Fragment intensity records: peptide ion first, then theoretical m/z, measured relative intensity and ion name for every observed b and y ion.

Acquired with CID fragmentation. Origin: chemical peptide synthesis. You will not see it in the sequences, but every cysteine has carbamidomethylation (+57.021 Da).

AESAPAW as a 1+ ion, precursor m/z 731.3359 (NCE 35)
(276.134,5%) y2
(288.119,3%) b3
(359.156,5%) b4
(373.187,100%) y3
(444.224,5%) y4
(456.209,2%) b5
(527.246,16%) b6
(531.256,7%) y5

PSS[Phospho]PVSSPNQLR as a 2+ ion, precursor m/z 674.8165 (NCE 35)
(288.203,4%) y2
(352.090,37%) b3
(416.262,3%) y3
(450.749,2%) y8^2+
(499.275,9%) y9^2+
(530.305,4%) y4
(548.212,30%) b5
(582.774,6%) y10^2+
(626.290,30%) y11^2+
(627.357,55%) y5
(635.244,8%) b6
(714.389,62%) y6
(801.421,100%) y7
(900.490,5%) y8
(997.543,90%) y9
(1061.430,1%) b10
(1164.541,3%) y10
(1174.514,2%) b11

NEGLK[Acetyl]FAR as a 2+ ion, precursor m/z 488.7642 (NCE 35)
(175.119,8%) y1
(244.093,29%) b2
(246.156,10%) y2
(282.169,1%) y4^2+
(301.114,19%) b3
(366.190,22%) b6^2+
(367.221,15%) y6^2+
(393.224,31%) y3
(414.198,22%) b4
(431.743,15%) y7^2+
(563.330,60%) y4
(584.304,10%) b5
(676.414,10%) y5
(731.372,6%) b6
(733.436,100%) y6
(802.409,6%) b7
(862.478,2%) y7

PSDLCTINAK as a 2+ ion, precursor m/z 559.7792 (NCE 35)
(185.092,10%) b2
(218.150,7%) y2
(300.119,45%) b3
(332.193,22%) y3
(353.681,1%) y6^2+
(410.223,2%) y7^2+
(413.203,28%) b4
(445.277,16%) y4
(467.737,3%) y8^2+
(511.253,6%) y9^2+
(546.325,42%) y5
(573.234,10%) b5
(674.281,6%) b6
(706.355,100%) y6
(787.365,8%) b7
(819.439,42%) y7
(901.408,8%) b8
(934.466,82%) y8
(972.445,11%) b9
(1021.498,67%) y9

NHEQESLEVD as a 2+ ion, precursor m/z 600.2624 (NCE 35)
(233.113,7%) y2
(362.156,3%) y3
(419.688,2%) b7^2+
(475.240,5%) y4
(484.209,34%) b8^2+
(509.210,3%) b4
(533.744,100%) b9^2+
(543.241,5%) y9^2+
(562.272,10%) y5
(638.253,3%) b5
(691.314,1%) y6
(725.285,3%) b6
(838.369,10%) b7
(967.412,45%) b8

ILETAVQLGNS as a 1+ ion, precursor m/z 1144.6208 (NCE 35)
(390.198,2%) y4
(518.257,18%) y5
(528.303,5%) b5
(617.325,8%) y6
(627.371,18%) b6
(688.362,4%) y7
(755.430,53%) b7
(789.410,8%) y8
(868.514,100%) b8
(918.453,8%) y9
(925.535,43%) b9
(1039.578,64%) b10

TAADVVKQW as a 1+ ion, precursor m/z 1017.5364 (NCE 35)
(333.156,2%) y2
(359.156,4%) b4
(458.225,12%) b5
(461.251,19%) y3
(557.293,26%) b6
(560.319,10%) y4
(659.388,6%) y5
(685.388,12%) b7
(774.414,5%) y6
(813.446,100%) b8
(845.452,6%) y7

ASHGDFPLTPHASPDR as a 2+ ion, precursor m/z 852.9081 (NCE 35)
(296.135,3%) b3
(353.157,3%) b4
(387.199,9%) y3
(468.184,32%) b5
(474.231,19%) y4
(545.268,10%) y5
(580.778,4%) b11^2+
(615.252,57%) b6
(616.296,18%) b12^2+
(619.320,4%) y11^2+
(659.812,1%) b13^2+
(676.833,2%) y12^2+
(682.327,5%) y6
(705.344,6%) y13^2+
(708.339,2%) b14^2+
(712.305,3%) b7
(765.852,6%) b15^2+
(773.873,77%) y14^2+
(779.379,99%) y7
(817.390,7%) y15^2+
(825.389,18%) b8
(880.427,21%) y8
(926.437,35%) b9
(993.511,4%) y9
(1023.489,1%) b10
(1090.564,100%) y10
(1160.548,7%) b11
(1231.585,15%) b12
(1237.632,45%) y11
(1318.617,6%) b13
(1352.659,8%) y12
(1409.681,21%) y13
(1530.697,8%) b15

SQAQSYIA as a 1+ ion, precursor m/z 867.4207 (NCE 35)
(415.194,8%) b4
(502.226,9%) b5
(581.293,4%) y5
(652.330,5%) y6
(665.289,39%) b6
(778.373,100%) b7

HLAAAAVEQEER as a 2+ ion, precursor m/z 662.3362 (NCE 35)
(251.150,32%) b2
(304.162,20%) y2
(322.187,6%) b3
(393.224,9%) b4
(430.709,1%) y7^2+
(433.204,1%) y3
(464.262,12%) b5
(501.746,1%) y9^2+
(535.299,12%) b6
(537.265,2%) y10^2+
(561.263,9%) y4
(593.807,2%) y11^2+
(634.367,15%) b7
(690.305,11%) y5
(763.410,6%) b8
(789.374,18%) y6
(860.411,26%) y7
(891.468,2%) b9
(931.448,21%) y8
(1002.485,32%) y9
(1020.511,7%) b10
(1073.522,100%) y10
(1149.553,4%) b11
(1186.606,10%) y11

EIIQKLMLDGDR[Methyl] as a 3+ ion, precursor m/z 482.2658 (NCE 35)
(181.095,1%) y3^2+
(189.135,7%) y1
(238.609,6%) y4^2+
(243.134,6%) b2
(295.151,50%) y5^2+
(304.162,4%) y2
(306.689,1%) b5^2+
(356.218,4%) b3
(361.183,61%) y3
(363.231,3%) b6^2+
(417.213,8%) y7^2+
(428.752,5%) b7^2+
(476.210,100%) y4
(542.807,6%) b9^2+
(545.290,80%) y9^2+
(571.318,7%) b10^2+
(589.294,80%) y5
(601.832,40%) y10^2+
(612.372,3%) b5
(628.831,4%) b11^2+
(658.374,5%) y11^2+
(720.334,17%) y6
(725.456,2%) b6
(833.419,5%) y7
(856.496,2%) b7

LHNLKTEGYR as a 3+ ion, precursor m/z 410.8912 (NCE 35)
(175.119,3%) y1
(251.150,67%) b2
(303.690,28%) b5^2+
(313.151,15%) y5^2+
(338.182,3%) y2
(354.214,10%) b6^2+
(365.193,12%) b3
(377.198,12%) y6^2+
(395.204,40%) y3
(418.735,2%) b7^2+
(433.740,13%) y7^2+
(478.277,20%) b4
(490.762,100%) y8^2+
(524.246,28%) y4
(528.777,3%) b9^2+
(559.291,32%) y9^2+
(606.372,18%) b5
(625.294,25%) y5
(753.389,5%) y6

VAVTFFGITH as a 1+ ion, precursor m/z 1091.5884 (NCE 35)
(370.208,9%) y3
(427.230,56%) y4
(518.297,21%) b5
(574.298,77%) y5
(665.366,45%) b6
(721.367,65%) y6
(722.387,48%) b7
(822.414,82%) y7
(835.471,100%) b8
(921.483,45%) y8
(936.519,61%) b9
(992.520,9%) y9

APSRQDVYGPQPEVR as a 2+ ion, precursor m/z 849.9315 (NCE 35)
(274.187,19%) y2
(412.230,7%) b4
(487.738,1%) b9^2+
(500.283,13%) y4
(540.289,3%) b5
(600.294,1%) b11^2+
(628.341,1%) y5
(648.820,2%) b12^2+
(655.316,86%) b6
(713.341,2%) b13^2+
(722.371,7%) y12^2+
(725.394,12%) y6
(754.384,15%) b7
(762.876,1%) b14^2+
(765.887,18%) y13^2+
(782.416,27%) y7
(814.413,3%) y14^2+
(917.448,14%) b8
(945.479,31%) y8
(974.469,11%) b9
(1044.547,100%) y9
(1071.522,2%) b10
(1159.574,12%) y10
(1199.580,30%) b11
(1287.633,13%) y11
(1296.633,1%) b12
(1425.676,48%) b13
(1524.744,14%) b14